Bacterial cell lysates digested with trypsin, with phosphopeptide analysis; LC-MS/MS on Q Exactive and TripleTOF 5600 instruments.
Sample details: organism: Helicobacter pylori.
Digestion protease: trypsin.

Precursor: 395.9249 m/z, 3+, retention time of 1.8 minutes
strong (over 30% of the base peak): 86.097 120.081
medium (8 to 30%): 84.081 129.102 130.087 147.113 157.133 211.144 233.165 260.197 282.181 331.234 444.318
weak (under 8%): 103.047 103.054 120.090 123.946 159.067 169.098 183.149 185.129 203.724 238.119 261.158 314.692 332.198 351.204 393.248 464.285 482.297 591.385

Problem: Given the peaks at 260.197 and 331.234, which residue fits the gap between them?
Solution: The two peaks differ by 71.037; this matches alanine (A), residue mass 71.037.

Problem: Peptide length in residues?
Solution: 11 residues long.

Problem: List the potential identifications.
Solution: APLISLFIALK 99%

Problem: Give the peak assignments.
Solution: 86.097: immonium L/I | 120.081: immonium F | 147.113: y1 | 331.234: y3 | 260.197: y2 | 129.102: y1-H2O | 84.081: immonium K-NH3 | 211.144: internal PL | 130.087: y1-NH3 | 444.318: y4 | 157.133: internal IA-CO | 233.165: internal LF-CO | 282.181: b3 | 183.149: internal PL-CO | 185.129: internal IA | 332.198: internal FIA | 464.285: b5-H2O | 169.098: b2 | 261.158: internal LF | 482.297: b5 | 591.385: y5

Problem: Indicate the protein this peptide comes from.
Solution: ABC transporter substrate-binding protein (C2R92_02015, A0A2T6SVT5, Helicobacter pylori), residues 290 to 300; number of other genes with the same peptide: 36.

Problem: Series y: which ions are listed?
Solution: y1, y2, y3, y4 and y5.

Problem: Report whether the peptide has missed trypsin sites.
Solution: Missed sites: 0.